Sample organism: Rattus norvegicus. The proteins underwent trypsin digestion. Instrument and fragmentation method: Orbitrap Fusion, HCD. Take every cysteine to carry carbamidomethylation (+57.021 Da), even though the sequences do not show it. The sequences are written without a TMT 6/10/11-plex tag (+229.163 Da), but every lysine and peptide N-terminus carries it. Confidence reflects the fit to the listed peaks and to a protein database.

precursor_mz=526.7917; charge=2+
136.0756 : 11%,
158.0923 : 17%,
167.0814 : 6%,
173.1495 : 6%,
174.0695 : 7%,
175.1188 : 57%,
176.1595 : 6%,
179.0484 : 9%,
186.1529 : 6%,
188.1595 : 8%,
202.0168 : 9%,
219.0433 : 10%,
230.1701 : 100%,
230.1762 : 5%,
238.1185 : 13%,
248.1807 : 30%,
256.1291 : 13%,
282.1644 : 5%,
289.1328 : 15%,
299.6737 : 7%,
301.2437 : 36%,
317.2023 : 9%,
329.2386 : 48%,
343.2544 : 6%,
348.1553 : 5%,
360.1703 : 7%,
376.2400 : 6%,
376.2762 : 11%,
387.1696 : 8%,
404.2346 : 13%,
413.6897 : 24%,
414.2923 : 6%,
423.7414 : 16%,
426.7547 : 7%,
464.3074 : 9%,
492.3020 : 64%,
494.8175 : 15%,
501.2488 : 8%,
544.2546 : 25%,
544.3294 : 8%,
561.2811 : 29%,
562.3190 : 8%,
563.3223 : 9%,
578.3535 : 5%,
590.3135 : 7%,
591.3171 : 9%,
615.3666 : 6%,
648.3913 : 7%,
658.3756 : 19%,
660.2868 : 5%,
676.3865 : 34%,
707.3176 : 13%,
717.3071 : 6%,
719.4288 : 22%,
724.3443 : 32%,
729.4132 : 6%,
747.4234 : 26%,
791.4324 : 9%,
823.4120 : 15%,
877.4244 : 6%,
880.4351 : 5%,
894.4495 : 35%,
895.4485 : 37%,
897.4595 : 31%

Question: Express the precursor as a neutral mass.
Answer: The value is 1051.569 Da, the product of (m/z − 1.00728) and 2.

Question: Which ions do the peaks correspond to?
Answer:
y1 +R 175.1188
y5 561.2811
y6 +Y 724.3443
b1 +V 329.2386
b2 +Y 492.3020
b4 +PS 676.3865
b5 +A 747.4234
y1-NH3 158.0923
y2-NH3 289.1328
y3-NH3 360.1703
y5-NH3 544.2546
y6-NH3 707.3176
b4-H2O 658.3756
b5-H2O 729.4132
a1 301.2437
a2 464.3074
a4 648.3913
a5 719.4288
internal PSA-H2O 238.1185
internal PSA 256.1291
internal YPS 348.1553
internal PSAM 387.1696
immonium Y 136.0756
cleaved tag 230.1701

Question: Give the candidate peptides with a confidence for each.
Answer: VYPSAMR 0.99

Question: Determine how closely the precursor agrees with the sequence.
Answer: +0.1 ppm, based on a calculated m/z of 526.7916.